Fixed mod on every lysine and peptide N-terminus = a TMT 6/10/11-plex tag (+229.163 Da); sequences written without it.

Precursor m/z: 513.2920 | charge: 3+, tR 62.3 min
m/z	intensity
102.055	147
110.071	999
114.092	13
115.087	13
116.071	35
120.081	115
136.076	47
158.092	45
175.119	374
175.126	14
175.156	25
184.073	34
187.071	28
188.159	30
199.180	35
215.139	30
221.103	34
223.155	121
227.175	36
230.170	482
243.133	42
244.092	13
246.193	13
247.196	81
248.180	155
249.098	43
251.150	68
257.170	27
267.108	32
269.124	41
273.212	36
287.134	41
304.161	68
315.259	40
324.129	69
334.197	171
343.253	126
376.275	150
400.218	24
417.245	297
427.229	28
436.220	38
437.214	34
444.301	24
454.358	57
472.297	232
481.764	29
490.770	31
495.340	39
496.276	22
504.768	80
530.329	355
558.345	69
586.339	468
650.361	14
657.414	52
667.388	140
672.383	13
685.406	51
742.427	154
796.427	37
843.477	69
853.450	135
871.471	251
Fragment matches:
E immonium: 102.055
H immonium: 110.071
y1-NH3: 158.092
y1: 175.119
int(GE): 187.071
int(II-CO): 199.180
int(IE-CO): 215.139
int(HI-CO): 223.155
int(II): 227.175
cleaved tag: 230.170
int(IE): 243.133
int(EN): 244.092
int(EH-H2O): 249.098
int(HI): 251.150
int(EH): 267.108
y2-NH3: 287.134
y2: 304.161
a1: 315.259
int(GEH): 324.129
y5(2+): 334.197
b1: 343.253
y3-NH3: 400.218
y3: 417.245
y7(2+): 427.229
int(GEHI): 437.214
a2: 444.301
b2: 472.297
b7(2+): 504.768
y4: 530.329
a3: 558.345
b3: 586.339
y5-NH3: 650.361
a4: 657.414
y5: 667.388
b4: 685.406
b5: 742.427
y6: 796.427
a6: 843.477
y7: 853.450
b6: 871.471
Plausible peptides:
* LENVGEHIIER, very high, 99%
Modified residues: only the fixed ones; Precursor error: +5.1 ppm; Matched intensity: 83%; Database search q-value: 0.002; Protein match: DNA-directed RNA polymerase III subunit RPC1 (P27625); Protein's organism: Plasmodium falciparum; Measured neutral mass: 1536.854 Da

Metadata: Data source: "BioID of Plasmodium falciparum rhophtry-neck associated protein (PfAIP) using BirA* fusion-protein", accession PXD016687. Sample source (organism): Plasmodium falciparum. Sample details: material: schizont-infected erythrocytes; genotype: PfAIP-2xFKBP-GFP with mCherry-FRB-BirA* ligase; extract: streptavidin enrichment of biotinylated proteins; method: TMT labelling, nanoLC-MS/MS Q Exactive Plus, positive DDA; mixed samples: rapalog-treated and untreated. Digest: trypsin.